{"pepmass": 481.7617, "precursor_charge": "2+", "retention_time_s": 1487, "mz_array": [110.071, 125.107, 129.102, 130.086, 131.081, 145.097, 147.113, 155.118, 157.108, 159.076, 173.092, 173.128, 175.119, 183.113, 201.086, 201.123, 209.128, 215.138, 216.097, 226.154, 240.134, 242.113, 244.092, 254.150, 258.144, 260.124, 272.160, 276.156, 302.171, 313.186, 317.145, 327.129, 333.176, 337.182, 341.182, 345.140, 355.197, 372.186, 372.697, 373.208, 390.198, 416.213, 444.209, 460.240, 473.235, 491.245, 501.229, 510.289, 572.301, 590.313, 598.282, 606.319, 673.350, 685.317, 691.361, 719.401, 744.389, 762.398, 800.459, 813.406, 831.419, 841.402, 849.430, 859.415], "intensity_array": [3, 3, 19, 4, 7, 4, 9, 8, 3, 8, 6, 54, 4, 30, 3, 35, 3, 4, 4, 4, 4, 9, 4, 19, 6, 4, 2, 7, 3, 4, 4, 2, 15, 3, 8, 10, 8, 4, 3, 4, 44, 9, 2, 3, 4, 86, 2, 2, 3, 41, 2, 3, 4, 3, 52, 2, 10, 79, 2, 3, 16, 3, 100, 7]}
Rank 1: LSATVTGGQ[Deamidated]K (very strong)
Modified residues: deamidation on Q9
Monoisotopic mass: 961.5080 Da
Error: +0.9 ppm
Bond coverage: 9 of 9
Precursor neutral mass: 961.509 Da
Residues the ladder does not order: none
Explained peaks:
129.102,y1-H2O
130.086,y1-NH3
131.081,int SA-CO
145.097,int AT-CO
147.113,y1
159.076,int SA
173.092,int AT
173.128,a2
183.113,b2-H2O
201.123,b2
216.097,int TGG
242.113,int SAT-H2O
244.092,int GGQ[Deamidated]
254.150,b3-H2O
258.144,y2-H2O
260.124,int SAT
272.160,b3
276.156,y2
302.171,int TVT
333.176,y3
337.182,y7-H2O^2
345.140,int TGGQ[Deamidated]
355.197,b4-H2O
372.186,y4-H2O
372.697,y8-H2O^2
373.208,b4
390.198,y4
416.213,y9-H2O^2
473.235,y5-H2O
491.245,y5
572.301,y6-H2O
590.313,y6
673.350,y7-H2O
691.361,y7
744.389,y8-H2O
762.398,y8
831.419,y9-H2O
849.430,y9

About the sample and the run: The sample was taken from Homo sapiens. Sample details: clinical group: histologically normal; time: adult; material: frontal cortex; extract: basic reversed-phase peptide fractionation; method: basic reversed-phase fractionation, LTQ Orbitrap Elite; fraction: 11. These are HCD spectra.